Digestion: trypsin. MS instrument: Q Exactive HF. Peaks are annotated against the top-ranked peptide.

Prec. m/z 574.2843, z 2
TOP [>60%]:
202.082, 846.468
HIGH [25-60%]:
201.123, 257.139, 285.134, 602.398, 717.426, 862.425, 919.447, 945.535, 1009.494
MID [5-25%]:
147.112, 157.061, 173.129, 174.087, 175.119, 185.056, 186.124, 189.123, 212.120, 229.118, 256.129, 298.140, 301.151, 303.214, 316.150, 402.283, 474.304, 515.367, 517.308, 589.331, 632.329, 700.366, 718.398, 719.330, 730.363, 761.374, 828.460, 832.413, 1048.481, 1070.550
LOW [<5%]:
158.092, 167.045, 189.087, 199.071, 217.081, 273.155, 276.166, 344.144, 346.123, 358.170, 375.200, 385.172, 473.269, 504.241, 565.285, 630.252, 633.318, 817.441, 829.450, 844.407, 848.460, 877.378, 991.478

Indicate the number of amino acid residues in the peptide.
Its length is 10 residues.

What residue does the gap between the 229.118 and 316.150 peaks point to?
With a residue mass of 87.032, serine (S) matches the gap of 87.032.

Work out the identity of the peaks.
175.119: y1 +R | 375.200: y3 +AE | 504.241: y4 +E | 719.330: y6 +SQ | 832.413: y7 +L | 919.447: y8 +S | 1048.481: y9 +E | 229.118: b2 +VE | 316.150: b3 +S | 844.407: b8 | 158.092: y1-NH3 | 358.170: y3-NH3 | 298.140: b3-H2O | 201.123: a2

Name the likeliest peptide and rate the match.
VESLSQEAER
Confidence: 99%
Other possibilities: none

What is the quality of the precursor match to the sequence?
The calculated value is m/z 574.2831, and the resulting error is +2.1 ppm.

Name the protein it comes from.
Charged multivesicular body protein 7 (CHMP7, Q8WUX9), residues 255 to 264.